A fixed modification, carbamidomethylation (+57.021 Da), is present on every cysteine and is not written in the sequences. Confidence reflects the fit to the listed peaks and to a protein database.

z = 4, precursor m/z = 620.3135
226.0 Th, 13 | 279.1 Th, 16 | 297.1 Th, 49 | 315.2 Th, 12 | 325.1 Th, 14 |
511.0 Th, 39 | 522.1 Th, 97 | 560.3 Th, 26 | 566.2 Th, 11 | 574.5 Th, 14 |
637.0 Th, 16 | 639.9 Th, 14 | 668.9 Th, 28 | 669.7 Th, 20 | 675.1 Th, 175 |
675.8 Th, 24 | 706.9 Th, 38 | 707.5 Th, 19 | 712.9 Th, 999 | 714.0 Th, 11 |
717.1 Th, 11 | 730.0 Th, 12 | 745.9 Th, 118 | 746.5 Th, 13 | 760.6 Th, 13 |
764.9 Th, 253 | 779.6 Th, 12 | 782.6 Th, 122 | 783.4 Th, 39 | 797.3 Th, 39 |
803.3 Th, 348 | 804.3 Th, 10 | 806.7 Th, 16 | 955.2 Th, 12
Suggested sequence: AN[+0.9840]GVLNTEDREEEIKQIEVYK (0.70) / ANGVLN[+0.9840]TEDREEEIKQIEVYK (0.15)
Ion assignments, taking the likeliest candidate: 511.0 y8++, 522.1 y12+++, 560.3 y13+++, 675.1 y16+++, 712.9 y17+++, 745.9 y18+++, 764.9 y19+++, 782.6 y12++, 803.3 y20+++

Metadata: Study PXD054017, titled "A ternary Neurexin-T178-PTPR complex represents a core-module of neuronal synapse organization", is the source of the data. Organisms in this study: Mus musculus and Rattus norvegicus. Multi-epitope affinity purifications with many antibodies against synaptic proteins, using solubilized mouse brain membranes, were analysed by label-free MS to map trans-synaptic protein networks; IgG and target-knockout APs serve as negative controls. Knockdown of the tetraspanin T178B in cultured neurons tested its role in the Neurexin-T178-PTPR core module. Conditions of this sample: material: brain membrane fraction; genotype: NRX3 knockout; treatment: affinity purification with anti-NRX3; method: Orbitrap Elite, CID top10. Proteins were cut into peptides with trypsin. Fragmentation type: CID. Fragment tolerance: 0.5 m/z.